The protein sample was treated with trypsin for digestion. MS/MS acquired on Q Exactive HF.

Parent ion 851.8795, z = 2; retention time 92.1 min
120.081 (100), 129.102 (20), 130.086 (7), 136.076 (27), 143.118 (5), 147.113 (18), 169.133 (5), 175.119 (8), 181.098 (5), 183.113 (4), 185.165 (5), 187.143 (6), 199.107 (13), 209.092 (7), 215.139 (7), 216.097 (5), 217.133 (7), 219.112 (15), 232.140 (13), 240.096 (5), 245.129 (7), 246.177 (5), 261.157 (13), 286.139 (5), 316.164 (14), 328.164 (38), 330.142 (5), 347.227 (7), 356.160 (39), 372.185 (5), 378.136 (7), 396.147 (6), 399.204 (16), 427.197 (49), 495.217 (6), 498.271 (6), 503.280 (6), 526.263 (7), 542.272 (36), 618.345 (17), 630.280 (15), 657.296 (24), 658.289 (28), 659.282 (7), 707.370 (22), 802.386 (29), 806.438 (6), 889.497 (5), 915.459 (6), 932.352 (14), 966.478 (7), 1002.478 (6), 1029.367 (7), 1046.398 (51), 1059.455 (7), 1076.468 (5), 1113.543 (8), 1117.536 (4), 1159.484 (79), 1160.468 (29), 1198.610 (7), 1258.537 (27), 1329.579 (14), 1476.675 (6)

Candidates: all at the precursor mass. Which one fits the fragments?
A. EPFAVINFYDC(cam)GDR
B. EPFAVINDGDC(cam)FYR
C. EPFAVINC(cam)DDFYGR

Best fit: C

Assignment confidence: very high
Fragment ions: y1 (175.119), y2 (232.140), y4 (542.272), y5 (657.296), y7 (932.352), y8 (1046.398), y9 (1159.484), y10 (1258.537), y11 (1329.579), y12 (1476.675), y8-NH3 (1029.367), b2-H2O (209.092), b3-H2O (356.160), b4-H2O (427.197), b5-H2O (526.263), a2 (199.107), int(PF-CO) (217.133), int(FA) (219.112), int(PF) (245.129), int(PFA) (316.164), imm. F (120.081), imm. Y (136.076)